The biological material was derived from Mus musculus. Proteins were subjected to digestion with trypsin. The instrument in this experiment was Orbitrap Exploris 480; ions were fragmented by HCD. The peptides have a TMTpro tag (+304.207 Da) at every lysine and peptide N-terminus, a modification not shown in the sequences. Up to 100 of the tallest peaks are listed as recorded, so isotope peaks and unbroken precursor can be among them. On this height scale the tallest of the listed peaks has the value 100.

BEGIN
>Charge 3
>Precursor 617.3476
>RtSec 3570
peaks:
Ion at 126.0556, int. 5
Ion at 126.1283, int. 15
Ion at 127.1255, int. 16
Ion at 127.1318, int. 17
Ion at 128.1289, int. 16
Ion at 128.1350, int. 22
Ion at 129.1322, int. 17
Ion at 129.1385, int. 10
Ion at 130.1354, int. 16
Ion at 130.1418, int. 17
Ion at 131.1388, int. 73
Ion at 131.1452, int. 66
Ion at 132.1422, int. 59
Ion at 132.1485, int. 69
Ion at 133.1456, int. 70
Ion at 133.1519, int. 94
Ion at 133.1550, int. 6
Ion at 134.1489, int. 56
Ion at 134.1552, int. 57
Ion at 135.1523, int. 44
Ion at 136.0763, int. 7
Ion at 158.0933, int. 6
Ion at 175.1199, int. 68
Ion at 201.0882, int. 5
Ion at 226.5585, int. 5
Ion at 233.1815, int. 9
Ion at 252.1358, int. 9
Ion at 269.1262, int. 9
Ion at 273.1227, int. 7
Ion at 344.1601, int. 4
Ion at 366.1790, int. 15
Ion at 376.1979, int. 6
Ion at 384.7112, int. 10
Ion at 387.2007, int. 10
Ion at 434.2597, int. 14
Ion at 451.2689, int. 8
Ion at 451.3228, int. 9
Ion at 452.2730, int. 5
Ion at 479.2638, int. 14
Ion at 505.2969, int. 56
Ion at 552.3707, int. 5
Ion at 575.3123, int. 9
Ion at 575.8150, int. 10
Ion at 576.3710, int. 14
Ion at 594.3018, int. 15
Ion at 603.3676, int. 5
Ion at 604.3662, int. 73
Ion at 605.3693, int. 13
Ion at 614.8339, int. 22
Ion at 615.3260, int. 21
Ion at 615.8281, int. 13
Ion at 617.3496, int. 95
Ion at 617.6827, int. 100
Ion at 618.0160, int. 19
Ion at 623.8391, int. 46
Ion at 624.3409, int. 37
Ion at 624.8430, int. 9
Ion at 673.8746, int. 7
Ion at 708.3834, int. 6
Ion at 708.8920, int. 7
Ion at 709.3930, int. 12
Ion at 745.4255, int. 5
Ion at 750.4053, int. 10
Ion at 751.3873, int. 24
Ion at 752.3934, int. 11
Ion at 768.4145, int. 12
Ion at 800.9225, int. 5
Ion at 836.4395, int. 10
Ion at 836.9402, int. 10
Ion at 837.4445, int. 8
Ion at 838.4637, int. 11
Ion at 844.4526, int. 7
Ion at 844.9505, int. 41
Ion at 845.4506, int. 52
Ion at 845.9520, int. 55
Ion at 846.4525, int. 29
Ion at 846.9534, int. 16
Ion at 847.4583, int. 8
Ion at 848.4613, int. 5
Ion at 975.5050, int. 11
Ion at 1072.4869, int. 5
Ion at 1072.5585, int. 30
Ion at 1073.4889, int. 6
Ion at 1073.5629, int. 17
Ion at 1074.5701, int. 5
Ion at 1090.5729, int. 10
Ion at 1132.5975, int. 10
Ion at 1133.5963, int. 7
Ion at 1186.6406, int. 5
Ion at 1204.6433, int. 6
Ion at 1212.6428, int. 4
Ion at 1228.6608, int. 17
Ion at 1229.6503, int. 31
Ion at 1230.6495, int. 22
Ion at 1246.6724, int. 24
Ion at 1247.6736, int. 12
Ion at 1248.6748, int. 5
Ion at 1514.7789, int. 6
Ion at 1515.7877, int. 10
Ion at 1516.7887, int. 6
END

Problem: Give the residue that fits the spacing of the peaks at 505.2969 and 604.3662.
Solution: The spacing of 99.0693 matches valine (V), whose residue mass is 99.0684.

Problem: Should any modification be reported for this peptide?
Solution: None to report.

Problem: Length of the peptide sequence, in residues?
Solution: 14 residues in total.

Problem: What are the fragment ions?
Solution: 126.1283 is tag reporter; 127.1255 is tag reporter; 127.1318 is tag reporter; 128.1289 is tag reporter; 128.1350 is tag reporter; 129.1322 is tag reporter; 129.1385 is tag reporter; 130.1354 is tag reporter; 130.1418 is tag reporter; 131.1388 is tag reporter; 131.1452 is tag reporter; 132.1422 is tag reporter; 132.1485 is tag reporter; 133.1456 is tag reporter; 133.1519 is tag reporter; 133.1550 is tag reporter; 134.1489 is tag reporter; 134.1552 is tag reporter; 135.1523 is tag reporter; 158.0933 is y1-NH3; 175.1199 is y1; 252.1358 is internal PPG; 269.1262 is internal PGN; 273.1227 is y2-NH3; 366.1790 is internal PPGN; 376.1979 is y6-NH3++; 384.7112 is y6++; 387.2007 is y3; 434.2597 is b1; 479.2638 is internal PPGNI; 505.2969 is b2; 575.3123 is y10++; 575.8150 is y10++ isotope; 576.3710 is a3; 594.3018 is internal PQRPD; 604.3662 is b3; 605.3693 is b3 isotope; 614.8339 is y11-H2O++; 615.3260 is y11-NH3++; 615.8281 is y11-NH3++ isotope; 617.3496 is p+++; 617.6827 is p+++ isotope; 618.0160 is p+++ 2nd isotope; 623.8391 is y11++; 624.3409 is y11++ isotope; 624.8430 is y11++ 2nd isotope; 708.8920 is y13++; 709.3930 is y13++ isotope; 750.4053 is y6-H2O; 751.3873 is y6-NH3; 752.3934 is y6-NH3 isotope; 768.4145 is y6; 838.4637 is b13++; 1132.5975 is y10-NH3; 1133.5963 is y10-NH3 isotope; 1228.6608 is y11-H2O; 1229.6503 is y11-NH3; 1230.6495 is y11-NH3 isotope; 1246.6724 is y11; 1247.6736 is y11 isotope; 1248.6748 is y11 2nd isotope

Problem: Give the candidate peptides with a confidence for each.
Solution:
#1 EAVPPGNIPQRPDR [99%]

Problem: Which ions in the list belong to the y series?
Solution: y1, y3, y6, y10, y11 and y13.